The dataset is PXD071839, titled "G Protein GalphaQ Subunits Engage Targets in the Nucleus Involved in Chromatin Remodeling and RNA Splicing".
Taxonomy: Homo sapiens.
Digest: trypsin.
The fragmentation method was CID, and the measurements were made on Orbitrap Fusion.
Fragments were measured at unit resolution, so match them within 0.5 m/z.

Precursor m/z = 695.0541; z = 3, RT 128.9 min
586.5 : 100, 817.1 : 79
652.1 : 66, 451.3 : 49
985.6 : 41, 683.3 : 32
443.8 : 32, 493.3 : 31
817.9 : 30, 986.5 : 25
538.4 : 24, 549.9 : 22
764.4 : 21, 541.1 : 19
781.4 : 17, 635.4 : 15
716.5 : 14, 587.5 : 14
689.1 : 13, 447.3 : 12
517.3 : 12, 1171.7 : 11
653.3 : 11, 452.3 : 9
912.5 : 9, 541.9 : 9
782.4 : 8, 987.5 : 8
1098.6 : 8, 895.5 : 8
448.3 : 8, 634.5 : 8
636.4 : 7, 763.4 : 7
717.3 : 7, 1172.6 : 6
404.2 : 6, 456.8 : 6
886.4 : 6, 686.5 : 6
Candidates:
- (+304.21)-VLPSNAVWMENSK(+304.21) - 0.99
Formula: C81[13C]14H153N19[15N]4O26S; Error: -1.2 ppm; Explained intensity: 78%; Bonds covered: 9 of 12; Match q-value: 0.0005; Precursor neutral mass: 2082.140 Da; Order not fixed by the main ion series: P3-A6
Marked peaks:
* 404.2 = b1
* 443.8 = b6^2
* 451.3 = y1
* 452.3 = y1 13C
* 456.8 = y5^2
* 493.3 = b7^2
* 517.3 = b2
* 538.4 = y2
* 549.9 = y6^2
* 586.5 = b8^2
* 634.5 = y3-18
* 652.1 = b9^2
* 689.1 = precursor-18^3
* 716.5 = b10^2
* 763.4 = y4-18
* 764.4 = y4-17 or b11-18^2
* 781.4 = y4
* 782.4 = y4 13C
* 817.1 = b12^2
* 886.4 = b6
* 895.5 = y5-17
* 912.5 = y5
* 985.6 = b7
* 986.5 = b7 13C
* 1098.6 = y6
* 1171.7 = b8
* 1172.6 = b8 13C